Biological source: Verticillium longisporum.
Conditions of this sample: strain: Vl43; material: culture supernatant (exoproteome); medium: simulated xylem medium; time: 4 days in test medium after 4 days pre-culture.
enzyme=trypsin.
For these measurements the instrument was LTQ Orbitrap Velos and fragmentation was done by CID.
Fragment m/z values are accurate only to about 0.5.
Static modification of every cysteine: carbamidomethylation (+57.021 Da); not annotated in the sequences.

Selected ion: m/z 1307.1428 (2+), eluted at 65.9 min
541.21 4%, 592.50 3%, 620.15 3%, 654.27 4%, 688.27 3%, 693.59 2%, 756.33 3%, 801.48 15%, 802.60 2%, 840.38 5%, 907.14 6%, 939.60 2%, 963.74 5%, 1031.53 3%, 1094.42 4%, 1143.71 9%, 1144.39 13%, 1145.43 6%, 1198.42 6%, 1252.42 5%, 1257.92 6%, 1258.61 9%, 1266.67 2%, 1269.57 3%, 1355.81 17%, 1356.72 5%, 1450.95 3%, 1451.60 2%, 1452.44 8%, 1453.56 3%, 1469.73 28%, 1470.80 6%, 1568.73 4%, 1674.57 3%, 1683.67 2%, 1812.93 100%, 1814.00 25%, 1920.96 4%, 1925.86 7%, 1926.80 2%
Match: FDYYVIPFVNPDGFVFTQTSTR
Certainty: very high
PTMs: none; Theoretical neutral mass: 2612.2587 Da; Precursor error: +4.7 ppm; Bond coverage: 9 of 21; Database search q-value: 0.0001
Fragment assignments: {"592.50": "y5", "688.27": "b5", "693.59": "y6", "801.48": "b6", "802.60": "b6 isotope", "840.38": "y7", "907.14": "y16^2+", "939.60": "y8", "963.74": "y17^2+", "1143.71": "y10", "1144.39": "b9", "1145.43": "b9 isotope", "1258.61": "b10 or y11", "1355.81": "y12 or b11", "1451.60": "y13-18", "1469.73": "y13", "1568.73": "y14", "1812.93": "y16", "1814.00": "y16 isotope", "1920.96": "b16", "1925.86": "y17", "1926.80": "y17 isotope"}